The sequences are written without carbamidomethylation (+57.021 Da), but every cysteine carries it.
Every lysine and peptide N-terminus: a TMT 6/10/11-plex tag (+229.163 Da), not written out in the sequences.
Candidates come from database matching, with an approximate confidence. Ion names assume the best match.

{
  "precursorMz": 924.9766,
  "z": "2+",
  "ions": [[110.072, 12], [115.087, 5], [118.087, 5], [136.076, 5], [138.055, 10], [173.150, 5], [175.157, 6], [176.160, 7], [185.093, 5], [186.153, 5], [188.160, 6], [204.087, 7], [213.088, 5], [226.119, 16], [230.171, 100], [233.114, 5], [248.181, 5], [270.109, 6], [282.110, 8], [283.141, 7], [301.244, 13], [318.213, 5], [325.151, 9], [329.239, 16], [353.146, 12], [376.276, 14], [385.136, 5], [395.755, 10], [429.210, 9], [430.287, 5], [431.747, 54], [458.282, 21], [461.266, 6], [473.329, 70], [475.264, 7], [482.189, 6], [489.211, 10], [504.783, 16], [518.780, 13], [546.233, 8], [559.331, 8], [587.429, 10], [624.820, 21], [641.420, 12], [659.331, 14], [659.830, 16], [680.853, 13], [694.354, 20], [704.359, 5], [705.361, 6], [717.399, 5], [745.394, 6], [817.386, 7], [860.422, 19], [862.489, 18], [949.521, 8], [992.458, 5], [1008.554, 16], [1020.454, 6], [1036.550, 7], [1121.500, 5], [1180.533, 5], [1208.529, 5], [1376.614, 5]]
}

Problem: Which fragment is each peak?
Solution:
whole tag: 230.17
a1+: 301.24
b1+: 329.24
y1+: 376.28
a2+: 430.29
b2+: 458.28
y2+: 473.33
b3+: 559.33
y4+: 641.42
a5+: 717.40
b5+: 745.39
b6+: 860.42
a7+: 992.46
b7+: 1020.45
b8+: 1121.50
a9+: 1180.53
b9+: 1208.53
b11+: 1376.61

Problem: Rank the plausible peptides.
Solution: {"VETGEN(+0.98)CTSPAPK": 0.99}

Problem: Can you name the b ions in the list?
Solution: b1, b2, b3, b5, b6, b7, b8, b9 and b11.

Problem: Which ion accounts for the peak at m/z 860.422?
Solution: The ion b6+ gives the peak at m/z 860.422; it corresponds to the first 6 residues (VETGEN), charge 1+.